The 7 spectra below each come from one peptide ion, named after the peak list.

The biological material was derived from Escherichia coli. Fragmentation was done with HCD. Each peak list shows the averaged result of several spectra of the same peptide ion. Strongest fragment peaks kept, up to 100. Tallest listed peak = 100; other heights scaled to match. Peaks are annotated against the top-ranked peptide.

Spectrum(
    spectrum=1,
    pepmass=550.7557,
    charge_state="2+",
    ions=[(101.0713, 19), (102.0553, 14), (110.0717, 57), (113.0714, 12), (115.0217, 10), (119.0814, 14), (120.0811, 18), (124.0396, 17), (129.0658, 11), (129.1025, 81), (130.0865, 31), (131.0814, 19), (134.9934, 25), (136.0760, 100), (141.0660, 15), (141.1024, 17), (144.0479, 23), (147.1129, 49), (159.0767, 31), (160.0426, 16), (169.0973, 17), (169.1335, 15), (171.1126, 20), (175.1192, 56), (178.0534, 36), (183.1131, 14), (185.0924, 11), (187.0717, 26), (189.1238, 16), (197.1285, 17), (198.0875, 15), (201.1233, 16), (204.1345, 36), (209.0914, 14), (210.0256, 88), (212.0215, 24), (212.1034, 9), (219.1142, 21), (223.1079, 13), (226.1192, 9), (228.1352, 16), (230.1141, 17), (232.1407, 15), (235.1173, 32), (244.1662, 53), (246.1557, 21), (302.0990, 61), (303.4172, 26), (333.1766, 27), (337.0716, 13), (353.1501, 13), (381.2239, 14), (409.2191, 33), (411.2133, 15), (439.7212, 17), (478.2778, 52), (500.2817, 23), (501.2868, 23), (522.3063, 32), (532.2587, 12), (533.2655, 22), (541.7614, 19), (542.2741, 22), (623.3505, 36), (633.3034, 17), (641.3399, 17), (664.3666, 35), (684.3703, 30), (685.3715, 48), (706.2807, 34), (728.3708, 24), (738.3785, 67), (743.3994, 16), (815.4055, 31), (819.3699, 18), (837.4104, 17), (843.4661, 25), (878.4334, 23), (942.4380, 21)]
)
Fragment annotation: 136.0760 imm. Y, 738.3785 y6, 175.1192 y1, 623.3505 y5, 409.2191 y3, 522.3063 y4, 159.0767 b2, 878.4334 y8-64, 246.1557 y2, 942.4380 y8, 131.0814 a2, 198.0875 b3-18, 141.0660 b2-18
Rank 1: ASGM(ox)DTLYAR
Reliability: very high, 99%
Monoisotopic mass: 1099.4968 Da; Bonds covered: 7 of 9

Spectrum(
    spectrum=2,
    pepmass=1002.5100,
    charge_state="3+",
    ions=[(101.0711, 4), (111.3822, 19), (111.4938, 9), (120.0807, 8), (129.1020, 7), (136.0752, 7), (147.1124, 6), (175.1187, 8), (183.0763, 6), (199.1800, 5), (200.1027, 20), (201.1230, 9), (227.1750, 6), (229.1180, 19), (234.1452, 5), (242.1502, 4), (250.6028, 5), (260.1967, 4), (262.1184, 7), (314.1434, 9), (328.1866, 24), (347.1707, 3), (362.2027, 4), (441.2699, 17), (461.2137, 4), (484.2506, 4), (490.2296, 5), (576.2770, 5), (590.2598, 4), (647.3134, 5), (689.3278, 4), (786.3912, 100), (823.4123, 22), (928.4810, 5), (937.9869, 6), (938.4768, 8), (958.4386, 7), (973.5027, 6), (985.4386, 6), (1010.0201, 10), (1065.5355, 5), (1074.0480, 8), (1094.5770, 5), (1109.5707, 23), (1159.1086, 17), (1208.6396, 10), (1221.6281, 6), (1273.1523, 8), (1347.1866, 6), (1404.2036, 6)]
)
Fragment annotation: 328.1866 internal-EVV, 1109.5707 y19^2, 200.1027 b2, 1159.1086 y20^2, 1010.0201 y17^2, 1208.6396 y21^2, 314.1434 b3, 120.0807 imm. F, 1273.1523 y22^2, 1074.0480 y18^2, 136.0752 imm. Y, 129.1020 y1-18, 147.1124 y1, 183.0763 b2-17, 1065.5355 y18-17^2, 234.1452 y2, 490.2296 internal-NFEV, 928.4810 y16^2, 689.3278 b6, 461.2137 b4, 362.2027 y3, 101.0711 imm. Q, 590.2598 b5
Rank 1: AQNFEVVAQYQFDFGLRPSVAYLQSK
Reliability: high, 90%
Monoisotopic mass: 3004.5083 Da; Bonds covered: 12 of 25

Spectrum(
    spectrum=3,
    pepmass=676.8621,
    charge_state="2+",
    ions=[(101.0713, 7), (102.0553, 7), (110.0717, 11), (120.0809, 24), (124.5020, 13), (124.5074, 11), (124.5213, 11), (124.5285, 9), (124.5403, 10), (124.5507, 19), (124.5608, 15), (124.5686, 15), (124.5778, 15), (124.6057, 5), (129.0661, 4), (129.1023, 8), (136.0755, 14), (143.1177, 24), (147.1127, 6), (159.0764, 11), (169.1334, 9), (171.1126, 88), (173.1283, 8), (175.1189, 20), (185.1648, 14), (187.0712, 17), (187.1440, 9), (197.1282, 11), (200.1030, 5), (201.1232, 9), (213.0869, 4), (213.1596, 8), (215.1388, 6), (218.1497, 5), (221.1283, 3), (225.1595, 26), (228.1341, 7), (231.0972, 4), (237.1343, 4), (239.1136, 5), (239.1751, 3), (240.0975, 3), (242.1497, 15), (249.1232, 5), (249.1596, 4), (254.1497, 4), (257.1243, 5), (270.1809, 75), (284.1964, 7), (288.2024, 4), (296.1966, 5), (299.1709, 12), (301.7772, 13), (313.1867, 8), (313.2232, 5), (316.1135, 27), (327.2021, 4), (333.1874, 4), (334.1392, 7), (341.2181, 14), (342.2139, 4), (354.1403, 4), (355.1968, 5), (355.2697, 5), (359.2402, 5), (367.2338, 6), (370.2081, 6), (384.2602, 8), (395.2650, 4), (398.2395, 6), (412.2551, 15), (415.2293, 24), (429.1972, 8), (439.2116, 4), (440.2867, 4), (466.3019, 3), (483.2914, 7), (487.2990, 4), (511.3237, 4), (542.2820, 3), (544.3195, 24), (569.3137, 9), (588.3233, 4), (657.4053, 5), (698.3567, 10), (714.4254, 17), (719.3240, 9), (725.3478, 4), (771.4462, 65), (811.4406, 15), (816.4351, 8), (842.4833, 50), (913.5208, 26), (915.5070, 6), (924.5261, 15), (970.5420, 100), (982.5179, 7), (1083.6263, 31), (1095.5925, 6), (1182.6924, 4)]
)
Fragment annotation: 316.1135 b3, 415.2293 y4-17, 175.1189 y1, 187.0712 b2, 924.5261 y8, 811.4406 y7, 110.0717 imm. H, 159.0764 a2, 698.3567 y6, 569.3137 y5, 429.1972 b4, 102.0553 imm. E, 333.1874 y3, 542.2820 b5
Rank 1: DAEILLEHVTGR
Reliability: high, 90%
Monoisotopic mass: 1351.7096 Da; Bonds covered: 8 of 11

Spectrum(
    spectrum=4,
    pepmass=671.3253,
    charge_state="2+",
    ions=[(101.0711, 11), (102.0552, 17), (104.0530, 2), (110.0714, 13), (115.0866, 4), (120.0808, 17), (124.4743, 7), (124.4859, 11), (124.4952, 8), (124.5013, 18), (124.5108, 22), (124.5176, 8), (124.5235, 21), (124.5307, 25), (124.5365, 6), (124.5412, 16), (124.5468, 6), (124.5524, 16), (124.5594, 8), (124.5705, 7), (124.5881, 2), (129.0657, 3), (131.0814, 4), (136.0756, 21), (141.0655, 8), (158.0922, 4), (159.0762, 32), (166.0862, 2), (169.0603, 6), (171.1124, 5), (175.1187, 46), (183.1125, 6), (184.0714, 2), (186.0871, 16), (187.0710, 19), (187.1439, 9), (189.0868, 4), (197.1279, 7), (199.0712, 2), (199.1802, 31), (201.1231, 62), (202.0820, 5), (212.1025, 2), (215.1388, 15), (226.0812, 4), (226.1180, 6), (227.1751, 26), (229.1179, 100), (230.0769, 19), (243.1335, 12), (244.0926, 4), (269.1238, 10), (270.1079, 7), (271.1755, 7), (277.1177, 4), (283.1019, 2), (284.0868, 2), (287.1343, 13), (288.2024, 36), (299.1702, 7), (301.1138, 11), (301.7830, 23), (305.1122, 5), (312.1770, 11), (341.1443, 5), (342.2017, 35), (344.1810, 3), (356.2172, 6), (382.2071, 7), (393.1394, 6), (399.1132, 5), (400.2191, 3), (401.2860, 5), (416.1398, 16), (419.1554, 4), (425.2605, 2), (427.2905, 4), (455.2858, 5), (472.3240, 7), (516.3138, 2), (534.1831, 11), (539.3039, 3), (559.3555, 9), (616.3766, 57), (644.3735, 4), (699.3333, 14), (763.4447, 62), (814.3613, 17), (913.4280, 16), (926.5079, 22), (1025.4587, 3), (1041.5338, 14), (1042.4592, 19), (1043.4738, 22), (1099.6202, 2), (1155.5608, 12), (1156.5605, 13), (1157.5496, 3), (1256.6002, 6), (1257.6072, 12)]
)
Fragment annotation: 763.4447 y7, 616.3766 y6, 175.1187 y1, 288.2024 y2, 159.0762 a2, 926.5079 y8, 136.0756 imm. Y, 187.0710 b2, 120.0808 imm. F, 416.1398 b4, 1041.5338 y9, 301.1138 b3, 559.3555 y5, 472.3240 y4, 271.1755 y2-17, 393.1394 internal-NDY, 169.0603 b2-18, 401.2860 y3, 399.1132 b4-17, 158.0922 y1-17, 283.1019 b3-18, 284.0868 b3-17
Rank 1: DANDYFGSALLR
Reliability: very high, 99%
Monoisotopic mass: 1340.6361 Da; Bonds covered: 10 of 11

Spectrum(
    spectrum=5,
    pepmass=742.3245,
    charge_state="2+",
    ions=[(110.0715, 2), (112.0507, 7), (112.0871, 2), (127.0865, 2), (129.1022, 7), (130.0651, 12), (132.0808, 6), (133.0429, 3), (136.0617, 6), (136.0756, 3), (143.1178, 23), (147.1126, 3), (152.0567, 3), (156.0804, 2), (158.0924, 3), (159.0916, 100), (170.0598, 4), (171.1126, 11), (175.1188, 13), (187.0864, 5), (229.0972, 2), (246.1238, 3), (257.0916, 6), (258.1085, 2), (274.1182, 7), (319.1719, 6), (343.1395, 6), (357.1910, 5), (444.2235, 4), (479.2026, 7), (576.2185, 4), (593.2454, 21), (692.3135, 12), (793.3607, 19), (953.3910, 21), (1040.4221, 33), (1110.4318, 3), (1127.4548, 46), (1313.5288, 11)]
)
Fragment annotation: 159.0916 imm. W, 1127.4548 y10, 1040.4221 y9, 143.1178 a2, 953.3910 y8, 593.2454 y5, 793.3607 y7, 175.1188 y1, 692.3135 y6, 171.1126 b2, 1313.5288 y11, 479.2026 y4, 274.1182 internal-WS, 319.1719 y3, 357.1910 b3, 576.2185 y5-17, 444.2235 b4, 246.1238 internal-WS-28, 158.0924 y1-17, 133.0429 imm. C(cam), 1110.4318 y10-17, 112.0871 imm. R-17
Rank 1: AVWSSC(cam)TVNC(cam)GSR
Reliability: very high, 99%
Monoisotopic mass: 1482.6344 Da; Bonds covered: 10 of 12

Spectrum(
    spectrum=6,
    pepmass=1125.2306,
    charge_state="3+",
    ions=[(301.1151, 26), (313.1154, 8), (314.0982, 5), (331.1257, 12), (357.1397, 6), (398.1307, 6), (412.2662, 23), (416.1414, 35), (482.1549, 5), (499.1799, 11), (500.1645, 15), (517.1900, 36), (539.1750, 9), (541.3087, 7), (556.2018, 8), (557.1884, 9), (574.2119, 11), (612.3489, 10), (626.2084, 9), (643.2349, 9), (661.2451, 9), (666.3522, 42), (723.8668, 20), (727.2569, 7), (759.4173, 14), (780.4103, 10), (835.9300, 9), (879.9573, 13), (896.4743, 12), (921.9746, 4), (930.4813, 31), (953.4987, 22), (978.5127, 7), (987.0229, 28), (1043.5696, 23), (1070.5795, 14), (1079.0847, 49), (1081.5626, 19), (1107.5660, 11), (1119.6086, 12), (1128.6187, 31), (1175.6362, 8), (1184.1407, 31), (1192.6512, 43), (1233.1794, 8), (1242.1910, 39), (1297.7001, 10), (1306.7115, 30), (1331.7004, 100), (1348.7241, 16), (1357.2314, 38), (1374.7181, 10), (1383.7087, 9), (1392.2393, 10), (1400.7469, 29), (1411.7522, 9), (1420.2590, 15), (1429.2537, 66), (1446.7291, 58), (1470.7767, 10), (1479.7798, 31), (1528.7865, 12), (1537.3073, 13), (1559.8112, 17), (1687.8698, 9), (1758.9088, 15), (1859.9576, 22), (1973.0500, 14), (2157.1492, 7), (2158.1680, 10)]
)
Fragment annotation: 1331.7004 y11, 1429.2537 y26^2, 1446.7291 y12, 1079.0847 y19^2, 1192.6512 y21^2, 666.3522 y11^2, 1242.1910 y22^2, 1357.2314 y24^2, 517.1900 b5, 416.1414 b4, 1128.6187 y20^2, 930.4813 y16^2, 1479.7798 y27^2, 1184.1407 y21-17^2, 1306.7115 y23^2, 1400.7469 y25^2, 987.0229 y17^2, 301.1151 b3, 1043.5696 y18^2, 412.2662 y3, 953.4987 y8, 1859.9576 y16, 723.8668 y12^2, 1081.5626 y9, 1559.8112 y13, 1348.7241 y24-17^2, 1758.9088 y15, 1420.2590 y26-18^2, 500.1645 b5-17, 1070.5795 y19-17^2, 759.4173 y6, 1973.0500 y17, 879.9573 y15^2, 1528.7865 y28-17^2, 331.1257 internal-NDT, 1119.6086 y20-18^2, 896.4743 y7, 574.2119 b6, 499.1799 b5-18, 1392.2393 y25-17^2, 2158.1680 y19+i, 1470.7767 y27-18^2, 1297.7001 y23-18^2, 612.3489 y5, 780.4103 y13^2, 557.1884 b6-17, 661.2451 b7, 1687.8698 y14, 835.9300 y14-17^2, 643.2349 b7-18, 556.2018 b6-18, 313.1154 internal-NDT-18, 1233.1794 y22-18^2, 978.5127 y17-17^2, 2157.1492 y19, 541.3087 y4, 398.1307 b4-18, 921.9746 y16-17^2
Rank 1: DANDTGSTEVQVALLTAQIN(deam)HLQGHFAEHKK
Reliability: very high, 99%
Monoisotopic mass: 3372.6698 Da; Bonds covered: 25 of 30

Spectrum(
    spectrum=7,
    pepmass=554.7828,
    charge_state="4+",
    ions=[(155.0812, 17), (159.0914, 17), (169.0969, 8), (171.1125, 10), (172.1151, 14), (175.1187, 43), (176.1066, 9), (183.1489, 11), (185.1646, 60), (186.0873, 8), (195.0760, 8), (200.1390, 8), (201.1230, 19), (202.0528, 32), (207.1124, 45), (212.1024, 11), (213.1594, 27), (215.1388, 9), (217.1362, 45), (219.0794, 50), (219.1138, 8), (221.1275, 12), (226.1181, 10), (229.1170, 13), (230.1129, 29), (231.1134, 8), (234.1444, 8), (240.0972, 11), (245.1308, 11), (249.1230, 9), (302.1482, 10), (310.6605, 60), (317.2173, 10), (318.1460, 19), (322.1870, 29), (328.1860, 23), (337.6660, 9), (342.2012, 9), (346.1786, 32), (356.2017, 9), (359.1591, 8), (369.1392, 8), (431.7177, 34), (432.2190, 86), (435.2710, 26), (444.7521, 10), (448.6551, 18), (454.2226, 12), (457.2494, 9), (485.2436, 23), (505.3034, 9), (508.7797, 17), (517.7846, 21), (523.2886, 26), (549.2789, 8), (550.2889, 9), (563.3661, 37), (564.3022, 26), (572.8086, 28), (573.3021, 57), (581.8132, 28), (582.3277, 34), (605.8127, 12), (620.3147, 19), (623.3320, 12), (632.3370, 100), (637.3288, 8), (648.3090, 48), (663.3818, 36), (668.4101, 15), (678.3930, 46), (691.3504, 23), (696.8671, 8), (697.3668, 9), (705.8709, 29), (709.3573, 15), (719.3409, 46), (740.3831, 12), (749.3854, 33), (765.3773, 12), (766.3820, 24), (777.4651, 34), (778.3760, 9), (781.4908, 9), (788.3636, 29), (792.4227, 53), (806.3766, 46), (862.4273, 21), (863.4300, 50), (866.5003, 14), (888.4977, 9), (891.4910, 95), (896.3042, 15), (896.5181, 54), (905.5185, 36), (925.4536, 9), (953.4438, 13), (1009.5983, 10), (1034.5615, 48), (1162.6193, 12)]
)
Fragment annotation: 632.3370 y10^2, 573.3021 y9-17^2, 1034.5615 y8, 648.3090 b5, 806.3766 b7, 678.3930 y5, 719.3409 b6, 175.1187 y1, 563.3661 y4, 905.5185 y7, 777.4651 y6, 749.3854 y12^2, 322.1870 y2, 705.8709 y11^2, 788.3636 b7-18, 581.8132 y9^2, 572.8086 y9-18^2, 435.2710 y3, 485.2436 b4, 691.3504 a6, 517.7846 y8^2, 620.3147 a5, 508.7797 y8-18^2, 953.4438 b8, 1162.6193 y9, 740.3831 y12-18^2, 623.3320 y10-18^2, 444.7521 y7-17^2, 697.3668 y11-18^2+i, 925.4536 a8, 356.2017 b3, 888.4977 y7-17, 778.3760 a7, 457.2494 a4, 359.1591 internal-TQE, 696.8671 y11-18^2
Rank 1: AQREYASFTQEQVDKIFR
Reliability: very high, 99%
Monoisotopic mass: 2215.1022 Da; Bonds covered: 15 of 17